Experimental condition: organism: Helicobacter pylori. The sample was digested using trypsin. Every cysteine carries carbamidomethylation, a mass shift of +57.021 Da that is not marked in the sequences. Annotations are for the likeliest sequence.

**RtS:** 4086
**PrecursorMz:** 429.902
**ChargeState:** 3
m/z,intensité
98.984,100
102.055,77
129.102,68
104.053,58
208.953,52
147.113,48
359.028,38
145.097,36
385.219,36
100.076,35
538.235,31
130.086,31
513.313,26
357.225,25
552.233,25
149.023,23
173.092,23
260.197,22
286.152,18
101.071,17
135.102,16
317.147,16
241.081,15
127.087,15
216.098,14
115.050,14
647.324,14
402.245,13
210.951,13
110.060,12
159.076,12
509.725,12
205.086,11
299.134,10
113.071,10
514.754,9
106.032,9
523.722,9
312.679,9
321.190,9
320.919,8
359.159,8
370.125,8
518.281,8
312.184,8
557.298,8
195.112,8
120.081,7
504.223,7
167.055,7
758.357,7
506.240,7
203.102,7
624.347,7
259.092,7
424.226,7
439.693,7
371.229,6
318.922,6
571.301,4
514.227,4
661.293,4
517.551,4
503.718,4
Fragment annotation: 101.071 [imm. Q]; 102.055 [imm. E]; 129.102 [y1-H2O]; 130.086 [y1-NH3]; 147.113 [y1]; 260.197 [y2]; 286.152 [b2]; 312.184 [b5-H2O++]; 312.679 [b5-NH3++]; 321.190 [b5++]; 357.225 [a3]; 371.229 [y3-H2O]; 385.219 [b3]; 424.226 [precursor-NH3+++]; 506.240 [b8-NH3++]; 513.313 [b4]; 514.754 [b8++]; 518.281 [y4]; 557.298 [y9-H2O++]; 571.301 [b9++]; 624.347 [b5-NH3]; 647.324 [y5]; 758.357 [y6-NH3]
Candidates:
  REVKQEEEIK (confident, 99%)
Mods: none | Chemical formula: C54H94N16O20 | Theoretical neutral mass: 1286.6830 Da | Intensity explained: 40% | Bond coverage: 7 of 9 | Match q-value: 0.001 | From protein: Flagellar biosynthesis protein FlhF (flhF, O25679) | Residues: 149-158 | Protein's organism: Helicobacter pylori | Neutral mass: 1286.684 Da | Stretches of unproven order: R1-E2